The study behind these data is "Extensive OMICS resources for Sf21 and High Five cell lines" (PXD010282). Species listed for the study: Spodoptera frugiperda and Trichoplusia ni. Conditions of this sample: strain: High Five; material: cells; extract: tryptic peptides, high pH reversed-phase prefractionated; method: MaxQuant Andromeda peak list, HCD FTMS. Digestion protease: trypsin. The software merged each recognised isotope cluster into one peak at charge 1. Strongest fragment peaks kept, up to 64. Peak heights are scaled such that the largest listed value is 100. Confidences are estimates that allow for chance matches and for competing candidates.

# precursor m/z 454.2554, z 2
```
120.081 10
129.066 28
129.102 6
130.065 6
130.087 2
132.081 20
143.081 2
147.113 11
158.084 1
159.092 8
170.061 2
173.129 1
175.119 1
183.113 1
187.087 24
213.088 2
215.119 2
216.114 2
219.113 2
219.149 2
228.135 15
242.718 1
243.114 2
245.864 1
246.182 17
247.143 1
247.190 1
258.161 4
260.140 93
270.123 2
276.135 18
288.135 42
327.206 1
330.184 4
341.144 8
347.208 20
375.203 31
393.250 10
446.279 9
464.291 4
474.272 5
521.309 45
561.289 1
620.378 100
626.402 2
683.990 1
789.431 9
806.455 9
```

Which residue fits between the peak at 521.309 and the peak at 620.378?
gap=99.069; residue=valine (V); residue mass=99.068

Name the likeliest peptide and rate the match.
{"TWVGAFVK": "99%"}

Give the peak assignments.
- y6, 620.378
- a2, 260.140
- y5, 521.309
- b2, 288.135
- int(VGAF), 375.203
- int(GA), 129.066
- int(GAF), 276.135
- y2, 246.182
- int(VGA), 228.135
- y1, 147.113
- y3, 393.250
- imm. F, 120.081
- y7-17, 789.431
- y7, 806.455
- y4-18, 446.279
- imm. W, 159.092
- y1-18, 129.102
- y4, 464.291
- y1-17, 130.087
- int(FV-28), 219.149
- b2-18, 270.123
- int(AF), 219.113
- int(FV), 247.143